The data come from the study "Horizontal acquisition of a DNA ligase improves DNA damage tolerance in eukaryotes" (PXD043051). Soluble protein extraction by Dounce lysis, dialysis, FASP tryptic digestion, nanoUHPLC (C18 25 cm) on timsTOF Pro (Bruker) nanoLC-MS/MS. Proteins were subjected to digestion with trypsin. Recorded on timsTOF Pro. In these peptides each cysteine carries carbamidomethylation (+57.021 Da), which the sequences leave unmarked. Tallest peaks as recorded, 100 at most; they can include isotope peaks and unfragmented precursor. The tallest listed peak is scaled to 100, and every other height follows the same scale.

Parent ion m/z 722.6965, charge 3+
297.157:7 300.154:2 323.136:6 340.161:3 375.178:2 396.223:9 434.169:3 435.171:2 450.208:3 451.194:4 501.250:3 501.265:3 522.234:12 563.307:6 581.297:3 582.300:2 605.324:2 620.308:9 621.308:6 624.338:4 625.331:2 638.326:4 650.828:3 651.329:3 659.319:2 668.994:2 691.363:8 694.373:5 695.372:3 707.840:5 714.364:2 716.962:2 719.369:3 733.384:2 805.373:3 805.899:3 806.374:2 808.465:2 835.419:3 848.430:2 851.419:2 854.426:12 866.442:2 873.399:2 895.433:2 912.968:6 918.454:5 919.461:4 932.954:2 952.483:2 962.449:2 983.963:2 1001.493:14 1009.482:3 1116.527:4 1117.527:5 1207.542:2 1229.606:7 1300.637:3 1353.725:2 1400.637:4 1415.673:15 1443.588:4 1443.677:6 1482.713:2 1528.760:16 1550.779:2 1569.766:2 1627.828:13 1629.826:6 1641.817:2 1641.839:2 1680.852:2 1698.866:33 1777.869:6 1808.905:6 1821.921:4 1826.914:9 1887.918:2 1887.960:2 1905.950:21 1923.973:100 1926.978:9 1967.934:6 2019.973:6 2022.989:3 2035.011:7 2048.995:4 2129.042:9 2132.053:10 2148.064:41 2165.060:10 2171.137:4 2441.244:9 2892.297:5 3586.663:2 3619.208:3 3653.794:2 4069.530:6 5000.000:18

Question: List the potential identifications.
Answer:
1. QNPQAVIDALDFYQHAAHK (0.99)

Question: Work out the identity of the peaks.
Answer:
297.157,int PQA
300.154,int IDA
323.136,b3-NH3
340.161,b3
396.223,int PQAV
450.208,b4-H2O
451.194,b4-NH3
501.250,y8^2+
522.234,b5-NH3
563.307,y5
620.308,b6-H2O
621.308,b6-H2O isotope
624.338,int PQAVID
638.326,b6
650.828,y11^2+
651.329,y11^2+ isotope
691.363,y6
805.899,y14-NH3^2+
848.430,b8-H2O
854.426,y7
866.442,b8
932.954,b17-H2O^2+
1001.493,y8
1116.527,y9
1117.527,y9 isotope
1229.606,y10
1300.637,y11
1415.673,y12
1528.760,y13
1627.828,y14
1680.852,y15-H2O
1698.866,y15
1808.905,y16-H2O
1826.914,y16
1905.950,y17-H2O
1923.973,y17
2019.973,b18

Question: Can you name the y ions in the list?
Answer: y5, y6, y7, y8, y9, y10, y11, y12, y13, y14, y15, y16 and y17.

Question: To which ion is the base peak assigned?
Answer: m/z 1923.973 is due to y17, that is, the last 17 residues (PQAVIDALDFYQHAAHK), charge 1+.

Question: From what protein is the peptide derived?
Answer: non-specific serine/threonine protein kinase (EDS130_LOCUS12824, A0A814DMS6, Adineta ricciae), residues 102 to 120 (other genes whose proteins hold it: 3).

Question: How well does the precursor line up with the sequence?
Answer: Error in ppm: +1.0 (calculated m/z 722.6957).